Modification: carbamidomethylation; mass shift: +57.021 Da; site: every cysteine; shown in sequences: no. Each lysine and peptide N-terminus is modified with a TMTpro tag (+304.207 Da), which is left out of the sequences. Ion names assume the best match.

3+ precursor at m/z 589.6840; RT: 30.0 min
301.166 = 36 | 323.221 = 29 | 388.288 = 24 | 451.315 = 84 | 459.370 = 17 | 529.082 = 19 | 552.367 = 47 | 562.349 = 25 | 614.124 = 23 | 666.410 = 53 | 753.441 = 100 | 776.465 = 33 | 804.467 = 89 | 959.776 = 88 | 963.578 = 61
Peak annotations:
| m/z | ion |
|---|---|
| 451.315 | y1 |
| 552.367 | y2 |
| 666.410 | y3 |
| 753.441 | y4 |
| 776.465 | a5 |
| 804.467 | b5 |
| 963.578 | y6 |
Putative peptide: RSNAAPLSNTK
P(correct): 99%
Runners-up: -
Modified residues: only the fixed ones | Calculated monoisotopic mass: 1766.0296 Da | Error: +0.3 ppm | Matched intensity: 64% | Bond coverage: 5 of 10 | Source protein: PHD finger protein 3 (PHF3, Q92576) | Species: Homo sapiens | Neutral mass: 1766.030 Da | Stretches of unproven order: R1-A5, P6-L7

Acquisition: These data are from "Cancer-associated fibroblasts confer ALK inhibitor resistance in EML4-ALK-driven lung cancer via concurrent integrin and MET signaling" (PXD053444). Species sampled: Homo sapiens. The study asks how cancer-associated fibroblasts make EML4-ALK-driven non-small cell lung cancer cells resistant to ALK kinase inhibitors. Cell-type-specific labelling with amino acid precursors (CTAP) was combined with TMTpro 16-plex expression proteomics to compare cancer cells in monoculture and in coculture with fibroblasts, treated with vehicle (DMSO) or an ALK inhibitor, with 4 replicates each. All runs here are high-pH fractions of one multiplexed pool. The protease used was trypsin. What were the spectra measured on? Q Exactive.